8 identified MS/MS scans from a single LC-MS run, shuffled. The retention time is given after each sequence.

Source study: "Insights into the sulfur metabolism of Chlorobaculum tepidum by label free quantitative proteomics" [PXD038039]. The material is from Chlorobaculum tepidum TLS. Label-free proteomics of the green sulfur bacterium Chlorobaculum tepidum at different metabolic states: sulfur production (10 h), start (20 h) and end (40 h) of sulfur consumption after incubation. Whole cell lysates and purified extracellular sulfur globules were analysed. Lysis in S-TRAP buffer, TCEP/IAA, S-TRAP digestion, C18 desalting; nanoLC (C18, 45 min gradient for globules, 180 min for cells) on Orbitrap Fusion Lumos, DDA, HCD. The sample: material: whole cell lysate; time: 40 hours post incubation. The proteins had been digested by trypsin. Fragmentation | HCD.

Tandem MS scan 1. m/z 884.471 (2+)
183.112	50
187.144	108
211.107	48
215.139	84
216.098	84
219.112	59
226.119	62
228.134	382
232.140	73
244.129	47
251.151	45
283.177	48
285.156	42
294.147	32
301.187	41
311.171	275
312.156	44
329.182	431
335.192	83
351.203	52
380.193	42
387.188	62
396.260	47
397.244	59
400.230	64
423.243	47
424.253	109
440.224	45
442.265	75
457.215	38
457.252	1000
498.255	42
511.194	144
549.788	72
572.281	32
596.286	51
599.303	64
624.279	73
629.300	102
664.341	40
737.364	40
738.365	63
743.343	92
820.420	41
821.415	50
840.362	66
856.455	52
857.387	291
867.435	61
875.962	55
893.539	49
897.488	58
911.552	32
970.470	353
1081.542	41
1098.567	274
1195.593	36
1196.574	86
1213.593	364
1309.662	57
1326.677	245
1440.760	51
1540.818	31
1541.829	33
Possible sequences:
* LNTLLDKLNNGDGPAGR (prob. 99%)
Explained peaks:
internal TL-28 187.144
b2-17 211.107
internal TL 215.139
internal NT 216.098
internal GPA 226.119
b2 228.134
y2 232.140
internal DK 244.129
a3 301.187
b3-18 311.171
b3-17 312.156
b3 329.182
y4 400.230
b4-18 424.253
y5-17 440.224
b4 442.265
y5 457.252
y11^2+ 549.788
y6 572.281
y7 629.300
y8 743.343
y9-17 840.362
y9 857.387
prec-17^2+ 875.962
b8-18 893.539
b8 911.552
y10 970.470
y11-17 1081.542
y11 1098.567
y12-17 1196.574
y12 1213.593
y13 1326.677
y15 1540.818
y15 iso1 1541.829
RT: 104.6 min

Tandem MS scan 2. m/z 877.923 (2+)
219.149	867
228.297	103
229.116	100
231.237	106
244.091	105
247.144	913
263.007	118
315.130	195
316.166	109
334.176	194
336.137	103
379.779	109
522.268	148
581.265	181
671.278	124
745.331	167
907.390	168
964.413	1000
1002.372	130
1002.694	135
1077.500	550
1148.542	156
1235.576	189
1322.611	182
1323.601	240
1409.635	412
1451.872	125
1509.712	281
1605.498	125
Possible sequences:
* VFVSSSAIGYYGSFDR (prob. 99%)
Explained peaks:
a2 219.149
b2 247.144
internal FVS-18 316.166
internal FVS 334.176
y5 581.265
y7 907.390
y8 964.413
y9 1077.500
y10 1148.542
y11 1235.576
y12 1322.611
y13 1409.635
RT: 126.3 min

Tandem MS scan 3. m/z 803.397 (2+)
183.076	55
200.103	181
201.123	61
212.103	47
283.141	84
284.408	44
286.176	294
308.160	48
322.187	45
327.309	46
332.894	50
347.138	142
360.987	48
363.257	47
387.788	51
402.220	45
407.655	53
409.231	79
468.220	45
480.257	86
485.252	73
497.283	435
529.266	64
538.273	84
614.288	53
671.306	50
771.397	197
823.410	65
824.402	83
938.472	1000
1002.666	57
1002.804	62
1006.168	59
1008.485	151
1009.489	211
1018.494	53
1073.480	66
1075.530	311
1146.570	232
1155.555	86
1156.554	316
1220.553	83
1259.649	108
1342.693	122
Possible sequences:
* AQM(ox)LAHPNLEYFR (prob. 99%)
Explained peaks:
b2-17 183.076
b2 200.103
internal PN 212.103
b3-64 283.141
y2 322.187
b3 347.138
y3-17 468.220
y3 485.252
y8-18^2+ 529.266
y8^2+ 538.273
y4 614.288
prec-64^2+ 771.397
y6-18 823.410
y7 938.472
y8 1075.530
y9 1146.570
y10 1259.649
y11-64 1342.693
RT: 103.9 min

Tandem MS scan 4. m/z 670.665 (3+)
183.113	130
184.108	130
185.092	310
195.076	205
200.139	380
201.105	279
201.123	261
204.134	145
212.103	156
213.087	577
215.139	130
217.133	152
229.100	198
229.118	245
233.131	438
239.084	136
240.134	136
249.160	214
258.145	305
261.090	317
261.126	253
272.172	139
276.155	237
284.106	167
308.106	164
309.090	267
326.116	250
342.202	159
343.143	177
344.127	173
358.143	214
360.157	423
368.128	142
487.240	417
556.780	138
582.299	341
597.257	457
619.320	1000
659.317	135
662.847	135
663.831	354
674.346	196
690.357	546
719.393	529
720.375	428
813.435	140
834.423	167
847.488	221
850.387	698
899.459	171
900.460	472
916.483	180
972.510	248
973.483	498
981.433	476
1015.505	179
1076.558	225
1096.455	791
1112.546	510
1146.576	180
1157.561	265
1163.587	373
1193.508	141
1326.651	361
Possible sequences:
* NPMEVLYSNDKTQTLEK (prob. 99%)
Explained peaks:
a2 184.108
b2-17 195.076
b2 212.103
y2-18 258.145
y2 276.155
b3-17 326.116
internal EVL 342.202
b3 343.143
internal PME 358.143
internal MEV 360.157
y10^2+ 582.299
y11^2+ 663.831
y6 719.393
y12^2+ 720.375
y14^2+ 834.423
y7 847.488
y9 1076.558
y10 1163.587
y11 1326.651
RT: 101.0 min

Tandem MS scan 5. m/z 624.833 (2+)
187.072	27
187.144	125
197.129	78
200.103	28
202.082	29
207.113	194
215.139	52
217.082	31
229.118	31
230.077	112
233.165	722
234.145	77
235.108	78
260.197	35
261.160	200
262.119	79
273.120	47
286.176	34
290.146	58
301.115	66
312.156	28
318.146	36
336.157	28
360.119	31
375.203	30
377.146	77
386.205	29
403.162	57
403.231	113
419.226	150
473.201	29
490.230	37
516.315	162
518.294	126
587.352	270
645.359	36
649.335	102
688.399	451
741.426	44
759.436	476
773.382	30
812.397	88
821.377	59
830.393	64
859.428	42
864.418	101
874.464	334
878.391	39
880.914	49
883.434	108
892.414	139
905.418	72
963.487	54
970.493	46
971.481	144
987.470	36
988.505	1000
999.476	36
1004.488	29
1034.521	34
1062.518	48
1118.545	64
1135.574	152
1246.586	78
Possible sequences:
* LFNDATALLDR (prob. 99%)
Explained peaks:
internal DA 187.072
internal ND-28 202.082
internal LD 229.118
internal ND 230.077
a2 233.165
b2 261.160
internal FN 262.119
y2-17 273.120
internal TAL 286.176
y2 290.146
internal NDA 301.115
b3 375.203
internal FND 377.146
y3-17 386.205
y3 403.231
b4-17 473.201
b4 490.230
y4 516.315
y5 587.352
y6 688.399
y7-18 741.426
y7 759.436
y8 874.464
y9-18 970.493
y9-17 971.481
y9 988.505
y10-17 1118.545
y10 1135.574
RT: 129.3 min

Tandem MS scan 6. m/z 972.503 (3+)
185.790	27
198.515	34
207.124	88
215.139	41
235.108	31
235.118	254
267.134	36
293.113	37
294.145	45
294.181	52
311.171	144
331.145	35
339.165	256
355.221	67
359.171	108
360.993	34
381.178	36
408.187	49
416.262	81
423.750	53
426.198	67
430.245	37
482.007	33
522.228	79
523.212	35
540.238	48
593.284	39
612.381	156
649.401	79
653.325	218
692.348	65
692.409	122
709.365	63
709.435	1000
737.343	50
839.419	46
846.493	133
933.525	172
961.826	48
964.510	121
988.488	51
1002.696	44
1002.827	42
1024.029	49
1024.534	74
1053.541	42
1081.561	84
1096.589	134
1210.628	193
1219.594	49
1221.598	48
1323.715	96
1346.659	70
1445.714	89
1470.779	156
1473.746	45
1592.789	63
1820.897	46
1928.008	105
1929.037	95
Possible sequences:
* (pyro)-QNLSNLTPHPFNVFLNYSHPPVLQR (prob. 99%)
Explained peaks:
internal PH-28 207.124
internal LT 215.139
internal PH 235.118
internal PPV 294.181
a3 311.171
b3 339.165
y6^2+ 355.221
internal PFN 359.171
b4-18 408.187
y3 416.262
y7^2+ 423.750
b4 426.198
b5-18 522.228
b5-17 523.212
b5 540.238
internal PHPFN 593.284
y5 612.381
b6 653.325
internal PHPFNV 692.348
y6-17 692.409
y6 709.435
b7-17 737.343
y7 846.493
y8 933.525
y16^2+ 964.510
b9 988.488
y17-18^2+ 1024.029
y17-17^2+ 1024.534
y18^2+ 1081.561
y9 1096.589
y10 1210.628
y11 1323.715
b13 1445.714
y12 1470.779
b14 1592.789
y16 1928.008
RT: 175.6 min

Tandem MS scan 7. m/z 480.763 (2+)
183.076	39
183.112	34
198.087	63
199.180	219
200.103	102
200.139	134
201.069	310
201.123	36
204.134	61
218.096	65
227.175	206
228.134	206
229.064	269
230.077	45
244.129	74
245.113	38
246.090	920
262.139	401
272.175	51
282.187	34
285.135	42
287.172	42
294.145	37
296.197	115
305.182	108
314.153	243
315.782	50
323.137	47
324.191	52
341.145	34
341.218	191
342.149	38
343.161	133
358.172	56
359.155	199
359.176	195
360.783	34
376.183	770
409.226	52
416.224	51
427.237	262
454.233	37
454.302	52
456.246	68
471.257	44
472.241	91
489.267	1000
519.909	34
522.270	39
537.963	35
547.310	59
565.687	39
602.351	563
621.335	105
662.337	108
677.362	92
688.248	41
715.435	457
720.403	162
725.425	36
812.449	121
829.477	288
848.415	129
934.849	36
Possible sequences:
* MNLIINDK (prob. 99%)
Explained peaks:
internal LI-28 199.180
internal NL-28 200.139
a2 218.096
internal LI 227.175
internal NL 228.134
b2-17 229.064
internal ND 230.077
y2-18 244.129
y2-17 245.113
b2 246.090
y2 262.139
internal NLI 341.218
b3-17 342.149
internal IND 343.161
y3-18 358.172
y3-17 359.155
b3 359.176
y3 376.183
internal NLII 454.302
internal IIND 456.246
y4-18 471.257
y4 489.267
y5 602.351
y6 715.435
y7-17 812.449
y7 829.477
RT: 92.0 min

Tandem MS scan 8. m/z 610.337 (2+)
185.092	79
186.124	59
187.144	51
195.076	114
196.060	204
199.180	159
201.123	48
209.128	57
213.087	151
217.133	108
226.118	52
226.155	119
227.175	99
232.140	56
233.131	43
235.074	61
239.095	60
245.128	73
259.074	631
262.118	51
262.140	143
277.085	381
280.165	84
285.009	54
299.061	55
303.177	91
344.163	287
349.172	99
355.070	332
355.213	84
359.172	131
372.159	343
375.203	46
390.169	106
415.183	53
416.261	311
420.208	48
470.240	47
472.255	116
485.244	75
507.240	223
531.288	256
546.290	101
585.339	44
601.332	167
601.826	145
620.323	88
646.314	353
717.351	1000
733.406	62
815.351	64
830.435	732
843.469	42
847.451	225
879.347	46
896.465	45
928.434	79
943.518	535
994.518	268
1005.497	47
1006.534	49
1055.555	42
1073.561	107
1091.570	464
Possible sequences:
* KPFNLISASDK (prob. 99%)
Explained peaks:
b2-17 209.128
b2 226.155
y2 262.140
y3 349.172
b3-18 355.213
internal PFN 359.172
internal FNL 375.203
y4 420.208
b4-17 470.240
internal PFNL 472.255
y5 507.240
y10^2+ 546.290
internal PFNLI 585.339
prec-18^2+ 601.332
prec-17^2+ 601.826
y6 620.323
y7 733.406
y8 847.451
y9 994.518
b10-18 1055.555
b10 1073.561
y10 1091.570
Probable second peptide in the scan: EM(ox)ILADDIAGR/2 at m/z 610.30, with y2 232.140, b2 277.085, y3 303.177, b3 390.169, y4 416.261, y5 531.288, y6 646.314, y7 717.351, y8 830.435, y9 943.518
RT: 89.3 min